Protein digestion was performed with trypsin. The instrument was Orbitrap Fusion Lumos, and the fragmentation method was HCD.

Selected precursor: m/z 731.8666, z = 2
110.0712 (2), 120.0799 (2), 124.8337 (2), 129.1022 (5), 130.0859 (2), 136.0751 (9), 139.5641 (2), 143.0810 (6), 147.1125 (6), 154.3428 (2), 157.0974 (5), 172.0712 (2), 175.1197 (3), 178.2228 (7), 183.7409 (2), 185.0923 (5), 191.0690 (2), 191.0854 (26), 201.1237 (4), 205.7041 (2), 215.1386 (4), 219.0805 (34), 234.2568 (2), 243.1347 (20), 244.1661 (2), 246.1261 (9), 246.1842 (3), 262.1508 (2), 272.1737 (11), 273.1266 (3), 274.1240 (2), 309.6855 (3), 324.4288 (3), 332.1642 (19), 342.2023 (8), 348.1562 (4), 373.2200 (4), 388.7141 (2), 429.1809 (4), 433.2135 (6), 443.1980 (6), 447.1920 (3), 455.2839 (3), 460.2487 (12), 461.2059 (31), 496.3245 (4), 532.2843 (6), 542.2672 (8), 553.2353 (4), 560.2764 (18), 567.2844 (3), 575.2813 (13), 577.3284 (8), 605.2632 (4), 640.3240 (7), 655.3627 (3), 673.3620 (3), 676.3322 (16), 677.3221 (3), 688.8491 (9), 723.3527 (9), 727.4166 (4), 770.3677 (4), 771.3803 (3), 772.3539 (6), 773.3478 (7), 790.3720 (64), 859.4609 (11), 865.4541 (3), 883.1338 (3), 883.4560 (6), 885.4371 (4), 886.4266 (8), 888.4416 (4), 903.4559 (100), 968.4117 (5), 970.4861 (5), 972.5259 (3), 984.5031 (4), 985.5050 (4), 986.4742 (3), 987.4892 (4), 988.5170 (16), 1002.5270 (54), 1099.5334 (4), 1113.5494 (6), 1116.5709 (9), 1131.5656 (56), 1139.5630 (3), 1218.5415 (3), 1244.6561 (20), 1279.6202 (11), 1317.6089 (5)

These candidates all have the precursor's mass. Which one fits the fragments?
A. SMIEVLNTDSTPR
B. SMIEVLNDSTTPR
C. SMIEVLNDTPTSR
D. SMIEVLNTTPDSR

The answer is SMIEVLNTDSTPR, option A. b and y ions matched: 17 for A, 14 for B, 14 for C and 15 for D.

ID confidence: 99%
Peak annotations: y1 175.1197, a2 191.0854, internal-IE-CO 215.1386, b2 219.0805, internal-IE 243.1347, y2 272.1737, b3 332.1642, internal-IEV 342.2023, y3 373.2200, a4 433.2135, b4-H2O 443.1980, y4 460.2487, b4 461.2059, a5 532.2843, b5-H2O 542.2672, b5 560.2764, y5 575.2813, b6 673.3620, y6 676.3322, p-NH3++ 723.3527, b7-NH3 770.3677, y7-H2O 772.3539, y7-NH3 773.3478, y7 790.3720, y8-H2O 885.4371, y8-NH3 886.4266, b8 888.4416, y8 903.4559, y9-H2O 984.5031, y9-NH3 985.5050, y9 1002.5270, y10-H2O 1113.5494, y10 1131.5656, y11 1244.6561
Probable co-eluting peptide: SPYQEFTDHLVK, charge 2, m/z 732.37; its peaks: y1 147.1125, b2 185.0923, y2 246.1842, b3 348.1562, y4 496.3245, b5 605.2632, y8 988.5170, y9 1116.5709, b10 1218.5415, b11 1317.6089